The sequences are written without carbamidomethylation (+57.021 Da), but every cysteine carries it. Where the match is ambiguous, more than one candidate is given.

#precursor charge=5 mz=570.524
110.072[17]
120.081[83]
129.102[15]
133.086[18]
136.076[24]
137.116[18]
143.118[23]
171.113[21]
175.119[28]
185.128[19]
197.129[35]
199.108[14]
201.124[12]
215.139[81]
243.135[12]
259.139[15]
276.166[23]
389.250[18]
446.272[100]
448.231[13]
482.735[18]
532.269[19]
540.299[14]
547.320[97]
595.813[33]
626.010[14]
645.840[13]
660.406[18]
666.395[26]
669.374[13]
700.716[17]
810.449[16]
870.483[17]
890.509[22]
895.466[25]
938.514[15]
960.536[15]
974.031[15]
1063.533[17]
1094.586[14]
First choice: ELPLRLADFGVLHRNELSGALTGLTR 90%
Mods: none
Molecular formula: C126H210N38O37
Calculated monoisotopic mass: 2847.5719 Da
Matched intensity: 61%
Cleavages seen: 7 of 25
Protein match: Threonine--tRNA ligase 1, cytoplasmic (TARS1, P26639)
Protein's organism: Homo sapiens
Neutral mass: 2847.584 Da
Peak annotations: immonium H = 110.072 | immonium F = 120.081 | int. GL-CO = 143.118 | int. GL = 171.113 | y1 = 175.119 | int. LA = 185.128 | int. LS = 201.124 | a2 = 215.139 | b2 = 243.135 | y2-NH3 = 259.139 | y2 = 276.166 | y3 = 389.250 | y4 = 446.272 | y5 = 547.320 | y6 = 660.406 | int. PLRLAD = 666.395 | y15-H2O++ = 810.449 | b8-H2O = 890.509

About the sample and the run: organism=Homo sapiens. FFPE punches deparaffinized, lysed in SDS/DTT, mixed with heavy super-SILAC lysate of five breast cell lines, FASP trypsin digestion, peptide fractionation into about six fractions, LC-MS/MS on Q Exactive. Sample conditions: material: breast tumour tissue (FFPE) spiked with super-SILAC mix. The peptides result from digestion with trypsin. Fragmentation mode: HCD.